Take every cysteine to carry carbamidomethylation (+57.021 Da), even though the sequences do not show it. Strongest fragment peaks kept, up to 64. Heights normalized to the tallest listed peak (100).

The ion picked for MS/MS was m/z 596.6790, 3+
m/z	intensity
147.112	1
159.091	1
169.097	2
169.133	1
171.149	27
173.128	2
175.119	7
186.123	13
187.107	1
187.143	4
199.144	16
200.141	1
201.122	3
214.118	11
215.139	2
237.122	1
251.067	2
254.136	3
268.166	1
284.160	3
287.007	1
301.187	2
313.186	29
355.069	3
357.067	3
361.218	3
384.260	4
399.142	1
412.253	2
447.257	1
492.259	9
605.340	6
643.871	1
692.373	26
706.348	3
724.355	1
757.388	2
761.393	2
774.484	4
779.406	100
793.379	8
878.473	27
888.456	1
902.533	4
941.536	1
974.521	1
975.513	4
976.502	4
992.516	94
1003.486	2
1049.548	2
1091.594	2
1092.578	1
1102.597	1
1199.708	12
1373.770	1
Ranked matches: {"ISTISSPSLQGLTSLKR": 0.90}
Theoretical neutral mass: 1787.0153 Da
Precursor mass error: -0.1 ppm
Intensity explained: 8%
Protein's organism: Homo sapiens
Observed mass: 1787.015 Da
Fragment annotation: y1 +R 175.119, y7 774.484, y8 +Q 902.533, y11 +PSL 1199.708, y12^2 +S 643.871, y13 +S 1373.770, b2 +IS 201.122, y3-17^2 200.141, b3-18 284.160, a2 173.128

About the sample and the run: The sample is from Homo sapiens. Experimental condition: material: kidney glomeruli (laser-microdissected, FFPE biopsy); clinical group: membranous nephropathy. Enzyme used for proteolysis: trypsin. Acquisition instrument: Q Exactive.